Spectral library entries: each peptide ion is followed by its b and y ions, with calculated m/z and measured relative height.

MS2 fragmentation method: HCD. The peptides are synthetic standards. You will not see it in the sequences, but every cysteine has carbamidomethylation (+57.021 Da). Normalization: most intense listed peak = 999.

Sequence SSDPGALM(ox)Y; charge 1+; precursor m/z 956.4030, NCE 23
1) 329.117 = 50 y2
2) 442.201 = 210 y3
3) 513.238 = 40 y4
4) 515.210 = 120 b6
5) 570.259 = 10 y5
6) 628.294 = 569 b7
7) 667.312 = 999 y6
8) 775.329 = 430 b8
9) 782.339 = 150 y7

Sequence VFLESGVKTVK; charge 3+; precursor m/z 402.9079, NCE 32
1) 147.113 = 300 y1
2) 246.181 = 80 y2
3) 247.144 = 200 b2
4) 287.700 = 10 y5++
5) 316.211 = 40 y6++
6) 347.229 = 260 y3
7) 359.727 = 230 y7++
8) 360.228 = 80 b3
9) 424.248 = 120 y8++
10) 475.324 = 260 y4
11) 480.790 = 200 y9++
12) 554.324 = 180 y10++
13) 574.392 = 60 y5
14) 631.414 = 230 y6
15) 718.446 = 999 y7
16) 847.488 = 799 y8
17) 960.572 = 100 y9

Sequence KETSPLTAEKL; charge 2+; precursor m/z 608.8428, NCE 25
1) 132.102 = 59 y1
2) 258.145 = 196 b2
3) 260.197 = 470 y2
4) 359.193 = 118 b3
5) 389.239 = 118 y3
6) 446.225 = 215 b4
7) 460.277 = 137 y4
8) 479.248 = 39 b9++
9) 543.295 = 294 b10++
10) 561.324 = 157 y5
11) 656.361 = 176 b6
12) 757.409 = 196 b7
13) 771.461 = 333 y7
14) 828.446 = 255 b8
15) 858.493 = 137 y8
16) 957.489 = 999 b9
17) 959.541 = 588 y9
18) 1085.584 = 59 b10
19) 1088.583 = 549 y10